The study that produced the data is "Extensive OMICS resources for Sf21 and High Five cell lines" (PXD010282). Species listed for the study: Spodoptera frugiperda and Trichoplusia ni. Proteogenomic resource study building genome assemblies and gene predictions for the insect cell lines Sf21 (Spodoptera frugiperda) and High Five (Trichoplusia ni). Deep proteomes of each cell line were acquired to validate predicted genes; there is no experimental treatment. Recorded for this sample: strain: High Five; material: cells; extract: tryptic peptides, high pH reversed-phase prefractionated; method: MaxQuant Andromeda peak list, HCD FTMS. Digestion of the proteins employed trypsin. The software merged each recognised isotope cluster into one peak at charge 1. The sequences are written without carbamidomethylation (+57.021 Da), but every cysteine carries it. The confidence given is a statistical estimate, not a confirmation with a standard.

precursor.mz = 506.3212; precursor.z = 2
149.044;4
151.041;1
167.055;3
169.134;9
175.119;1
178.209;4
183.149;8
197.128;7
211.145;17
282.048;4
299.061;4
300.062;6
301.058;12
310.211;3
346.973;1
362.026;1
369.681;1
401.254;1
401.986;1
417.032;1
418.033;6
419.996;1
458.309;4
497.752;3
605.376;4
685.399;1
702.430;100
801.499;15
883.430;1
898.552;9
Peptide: LPVPFGLIR
Confidence in the match: confident
Molecular formula: C50H82N12O10
Theoretical neutral mass: 1010.6277 Da
Error: +0.2 ppm
Cleavages seen: 6 of 8
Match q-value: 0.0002
Residues the ladder does not order: G6-I8
Peaks accounted for: 169.134 is int(PV-CO), 175.119 is y1, 183.149 is a2, 197.128 is int(PV), 211.145 is b2, 310.211 is b3, 401.254 is y7²⁺, 458.309 is y4, 605.376 is y5, 685.399 is y6-NH3, 702.430 is y6, 801.499 is y7, 898.552 is y8